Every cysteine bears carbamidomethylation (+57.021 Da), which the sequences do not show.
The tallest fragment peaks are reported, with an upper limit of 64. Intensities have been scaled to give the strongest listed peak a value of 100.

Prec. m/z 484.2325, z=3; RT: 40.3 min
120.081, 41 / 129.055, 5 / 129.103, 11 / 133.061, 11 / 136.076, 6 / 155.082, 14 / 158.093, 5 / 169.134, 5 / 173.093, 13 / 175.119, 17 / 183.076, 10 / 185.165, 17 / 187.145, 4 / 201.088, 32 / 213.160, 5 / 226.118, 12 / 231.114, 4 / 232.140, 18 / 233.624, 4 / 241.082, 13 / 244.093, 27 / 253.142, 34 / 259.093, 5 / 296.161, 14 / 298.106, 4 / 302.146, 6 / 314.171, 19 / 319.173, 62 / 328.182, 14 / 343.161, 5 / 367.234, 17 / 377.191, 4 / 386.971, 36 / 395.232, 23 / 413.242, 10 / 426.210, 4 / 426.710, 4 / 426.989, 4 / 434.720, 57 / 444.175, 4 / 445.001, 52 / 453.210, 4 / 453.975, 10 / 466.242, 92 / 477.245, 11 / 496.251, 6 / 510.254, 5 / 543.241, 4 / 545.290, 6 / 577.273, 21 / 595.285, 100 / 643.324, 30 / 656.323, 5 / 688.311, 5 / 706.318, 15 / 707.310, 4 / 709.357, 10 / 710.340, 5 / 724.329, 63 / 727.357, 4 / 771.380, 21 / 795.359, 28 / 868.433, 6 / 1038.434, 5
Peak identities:
y1 +R	175.12
y2 +G	232.14
y3 +S	319.17
y4 +F	466.24
y4 2+	233.62
y5 +E	595.29
y6 +E	724.33
y7 +A	795.36
y9 +DQ	1038.43
b2 +EA	201.09
b3 +L	314.17
b4 +V	413.24
b6 +DQ	656.32
b7 +A	727.36
y1-NH3	158.09
y3-NH3	302.15
y5-H2O	577.27
y6-H2O	706.32
y6-NH3	707.31
y8-H2O 2+	453.21
b2-H2O	183.08
b3-H2O	296.16
b4-H2O	395.23
b5-H2O	510.25
b7-H2O	709.36
b7-NH3	710.34
a2	173.09
internal LV-CO	185.17
internal LV	213.16
internal EE-H2O	241.08
internal DQ	244.09
internal EE	259.09
internal VDQ	343.16
internal DQAE	444.18
immonium F	120.08
Interpretation: EALVDQAEEFSGR
Certainty: near certain, 99%
Monoisotopic mass: 1449.6736 Da; Measured neutral mass: 1449.676 Da; Residues whose order the peaks leave open: E1-A2, D5-Q6

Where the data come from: Species of origin: Homo sapiens. The enzyme used for digestion was trypsin. The peptide ions were fragmented by HCD.